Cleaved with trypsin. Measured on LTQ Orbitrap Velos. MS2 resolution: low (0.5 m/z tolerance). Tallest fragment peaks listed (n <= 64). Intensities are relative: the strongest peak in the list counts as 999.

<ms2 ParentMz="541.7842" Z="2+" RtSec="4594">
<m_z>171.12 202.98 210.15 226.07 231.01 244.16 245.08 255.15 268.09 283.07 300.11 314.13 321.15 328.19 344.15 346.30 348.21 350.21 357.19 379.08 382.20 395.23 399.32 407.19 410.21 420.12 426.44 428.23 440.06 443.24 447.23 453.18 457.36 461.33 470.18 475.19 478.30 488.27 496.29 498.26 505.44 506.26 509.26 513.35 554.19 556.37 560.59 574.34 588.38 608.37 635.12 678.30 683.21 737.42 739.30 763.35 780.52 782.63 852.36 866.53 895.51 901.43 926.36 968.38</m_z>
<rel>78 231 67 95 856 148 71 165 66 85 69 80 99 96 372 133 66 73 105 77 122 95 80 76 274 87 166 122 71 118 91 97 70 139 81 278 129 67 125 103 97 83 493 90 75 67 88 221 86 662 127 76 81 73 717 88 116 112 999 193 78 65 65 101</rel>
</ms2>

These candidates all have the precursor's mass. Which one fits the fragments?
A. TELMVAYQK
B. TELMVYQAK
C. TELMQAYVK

Chosen: B (TELMVYQAK). Matching the b and y ions to the spectrum gives 10 for A, 12 for B and 7 for C.

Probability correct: 99%
Assigned peaks: a2 at 202.98, b2 at 231.01, y4^2+ at 255.15, y3-H2O at 328.19, b3 at 344.15, y3 at 346.30, b4-H2O at 457.36, b4 at 475.19, y4 at 509.26, b5-H2O at 556.37, b5 at 574.34, y5 at 608.37, b6 at 737.42, y6 at 739.30, y7 at 852.36